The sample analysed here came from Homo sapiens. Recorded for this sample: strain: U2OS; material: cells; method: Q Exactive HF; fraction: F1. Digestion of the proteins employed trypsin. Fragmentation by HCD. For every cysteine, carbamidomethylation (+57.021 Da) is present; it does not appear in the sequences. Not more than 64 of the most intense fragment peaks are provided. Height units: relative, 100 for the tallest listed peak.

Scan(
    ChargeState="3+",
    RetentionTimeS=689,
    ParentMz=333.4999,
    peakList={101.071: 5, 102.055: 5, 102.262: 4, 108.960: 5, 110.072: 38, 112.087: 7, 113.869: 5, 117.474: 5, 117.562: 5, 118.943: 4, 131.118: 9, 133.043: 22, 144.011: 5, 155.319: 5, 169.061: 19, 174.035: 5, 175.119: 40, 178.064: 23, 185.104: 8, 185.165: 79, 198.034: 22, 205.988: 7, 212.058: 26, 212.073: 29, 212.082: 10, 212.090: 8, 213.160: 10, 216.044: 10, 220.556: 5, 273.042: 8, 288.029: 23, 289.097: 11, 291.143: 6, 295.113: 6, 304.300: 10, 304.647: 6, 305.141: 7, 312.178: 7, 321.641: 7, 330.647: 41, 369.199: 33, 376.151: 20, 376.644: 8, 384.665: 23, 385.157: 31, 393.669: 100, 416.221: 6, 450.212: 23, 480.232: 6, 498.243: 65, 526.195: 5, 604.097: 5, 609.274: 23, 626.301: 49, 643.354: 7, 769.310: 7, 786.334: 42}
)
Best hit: VICQEGHR - secure, 99%
Modifications: only the fixed ones
Intensity explained: 64%
Backbone bonds with an ion: 7 of 7
Precursor neutral mass: 997.478 Da
Order not shown by the fragments: none
Annotation:
101.071,Imm-Q
102.055,Imm-E
110.072,Imm-H
112.087,Imm-R-NH3
133.043,Imm-C(cam)
175.119,y1
185.104,y3++
185.165,a2
213.160,b2
289.097,int(CQ)
304.647,y5-H2O++
305.141,y5-NH3++
312.178,y2
369.199,y3
384.665,y6-H2O++
385.157,y6-NH3++
393.669,y6++
450.212,y7++
480.232,y4-H2O
498.243,y4
609.274,y5-NH3
626.301,y5
769.310,y6-NH3
786.334,y6